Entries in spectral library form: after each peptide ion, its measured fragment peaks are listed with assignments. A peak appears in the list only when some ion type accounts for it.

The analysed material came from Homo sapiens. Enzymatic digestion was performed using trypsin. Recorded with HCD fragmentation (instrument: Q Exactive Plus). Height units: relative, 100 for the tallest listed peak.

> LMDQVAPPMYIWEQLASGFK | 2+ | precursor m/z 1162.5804
1666.8254:100[y14] 833.9225:64[y14 2+] 343.1602:40[int. DQV]
1065.5271:30[y9] 360.1578:30[b3] 375.1331:29[int. MDQ]
509.2734:27[y5] 489.2169:24[int. PPMY] 414.1965:24[int. DQVA]
602.2987:24[int. PPMYI] 488.2168:23[b4] 1569.7463:22[y13]
120.0806:22[Imm-F] 245.1317:21[b2] 1737.8569:20[y15]
217.1365:20[a2] 1178.6136:19[y10] 474.1979:17[int. MDQV]
587.2850:15[b5] 1341.6700:15[y11] 879.4529:14[y8]
622.3524:13[y6] 750.4149:12[y7] 438.2314:12[y4]
104.0534:11[Imm-M] 147.1111:10[y1] 299.1712:9[int. QVA]
How sure: very strong

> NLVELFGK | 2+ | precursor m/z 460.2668
120.0807:100[Imm-F] 200.1390:99[a2] 351.2019:48[y3]
692.3949:44[y6] 129.1021:41[y1-H2O] 204.1341:35[y2]
593.3299:28[y5] 147.1125:27[y1] 229.1170:21[int. VE]
342.2024:21[int. LVE] 464.2867:20[y4] 228.1345:17[b2]
130.0865:14[y1-NH3] 575.3193:14[y5-H2O] 186.1235:11[y2-H2O]
201.1228:9[int. VE-CO] 233.1645:8[int. LF-CO] 215.1379:8[int. EL-CO]
185.1637:7[int. LV-CO] 243.1334:7[int. EL] 187.1075:6[y2-NH3]
261.1584:5[int. LF] 327.2016:5[b3] 213.1592:5[int. LV]
489.2717:5[int. VELF] 102.0550:5[Imm-E]
How sure: very strong

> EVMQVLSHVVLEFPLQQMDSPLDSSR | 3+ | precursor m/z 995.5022
761.3776:100[y7] 876.4033:82[y8] 674.3467:71[y6]
120.0807:70[Imm-F] 1007.4410:69[y9] 349.1823:69[y3]
1122.5948:61[b10] 339.2025:60[int. PLQ] 1023.5258:58[b9]
1135.4984:53[y10] 1364.7207:51[b12] 1473.7009:44[y13]
183.1487:37[int. PL-CO] 211.1436:35[int. PL] 1263.5562:34[y11]
1511.7860:34[b13] 1235.6841:34[b11] 737.3523:33[y13 2+]
924.4592:29[b8] 467.2595:26[int. PLQQ] 906.4496:21[b8-H2O]
175.1185:21[y1] 1118.4778:21[y10-NH3] 1246.5436:21[y11-NH3]
243.1334:20[int. LE] 201.1224:19[a2] 623.2798:19[y11-H2O 2+]
464.2074:19[y4] 101.0713:17[Imm-Q] 260.1060:16[int. MQ]
728.8370:16[y13-NH3 2+] 810.8840:16[y14 2+] 561.7997:15[b10 2+]
1376.6329:13[y12] 1005.5278:13[b9-H2O] 257.1236:13[int. QQ]
104.0530:13[Imm-M] 713.3259:13[int. PLQQMD]
How sure: very strong

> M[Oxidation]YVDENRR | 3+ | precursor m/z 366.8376
287.6558:100[y4 2+] 394.7036:91[y6 2+] 223.1347:87[y3 2+]
345.1691:83[y5 2+] 175.1187:75[y1] 136.0755:50[Imm-Y]
112.0871:30[Imm-R-NH3] 476.2365:30[y7 2+] 672.3071:23[y5-NH3]
278.6508:23[y4-H2O 2+] 102.0551:21[Imm-E] 283.1103:21[a2]
336.6553:14[y5-NH3 2+] 279.1452:12[y4-NH3 2+] 158.0919:10[y1-NH3]
557.2748:10[y4-NH3] 461.2014:8[b4-CH4SO]
How sure: very strong